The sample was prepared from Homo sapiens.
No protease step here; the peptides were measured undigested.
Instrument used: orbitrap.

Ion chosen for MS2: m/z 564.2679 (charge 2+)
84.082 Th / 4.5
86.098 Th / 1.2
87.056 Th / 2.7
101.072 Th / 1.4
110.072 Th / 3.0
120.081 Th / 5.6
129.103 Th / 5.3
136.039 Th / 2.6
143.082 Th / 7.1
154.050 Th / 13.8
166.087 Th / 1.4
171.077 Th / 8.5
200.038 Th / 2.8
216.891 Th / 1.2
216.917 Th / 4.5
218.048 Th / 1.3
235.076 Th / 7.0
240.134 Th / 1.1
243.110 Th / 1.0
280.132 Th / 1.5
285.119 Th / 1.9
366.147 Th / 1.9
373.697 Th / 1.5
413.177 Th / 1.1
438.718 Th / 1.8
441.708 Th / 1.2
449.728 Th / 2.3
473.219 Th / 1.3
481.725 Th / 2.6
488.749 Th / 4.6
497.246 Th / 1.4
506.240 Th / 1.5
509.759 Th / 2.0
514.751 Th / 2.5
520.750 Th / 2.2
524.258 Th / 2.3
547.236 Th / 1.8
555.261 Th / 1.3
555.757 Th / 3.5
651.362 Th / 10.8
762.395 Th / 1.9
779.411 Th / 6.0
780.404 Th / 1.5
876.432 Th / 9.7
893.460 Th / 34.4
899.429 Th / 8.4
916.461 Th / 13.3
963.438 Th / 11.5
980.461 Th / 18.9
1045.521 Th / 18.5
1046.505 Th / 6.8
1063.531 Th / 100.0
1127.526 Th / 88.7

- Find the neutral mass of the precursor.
  Multiplying (m/z − 1.00728) by 2 gives a neutral mass of 1126.521 Da.

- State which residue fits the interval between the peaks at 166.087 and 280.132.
  The difference is 114.045, which corresponds to asparagine (N), residue mass 114.043.

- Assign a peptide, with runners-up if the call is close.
  SM[+15.9949]NQKRSNF (prob. 0.99)

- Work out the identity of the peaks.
  84.082 -> immonium K-NH3, 87.056 -> immonium N, 101.072 -> immonium Q, 120.081 -> immonium F, 166.087 -> y1, 171.077 -> b2-CH4SO, 235.076 -> b2, 280.132 -> y2, 285.119 -> b3-CH4SO, 413.177 -> b4-CH4SO, 438.718 -> y7-NH3 2+, 473.219 -> b8-NH3 2+, 481.725 -> b8 2+, 506.240 -> y4-NH3, 520.750 -> y8 2+, 555.261 -> p-H2O 2+, 555.757 -> p-NH3 2+, 651.362 -> y5, 762.395 -> y6-NH3, 779.411 -> y6, 876.432 -> y7-NH3, 893.460 -> y7, 1127.526 -> p

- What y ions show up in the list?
  y1, y2, y5, y6, y7 and y8.

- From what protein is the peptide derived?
  Kelch-like protein 42 (KLHL42, Q9P2K6), residues 286 to 294.

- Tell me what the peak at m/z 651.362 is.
  The peak at m/z 651.362 is y5: the last 5 residues (KRSNF), charge 1+.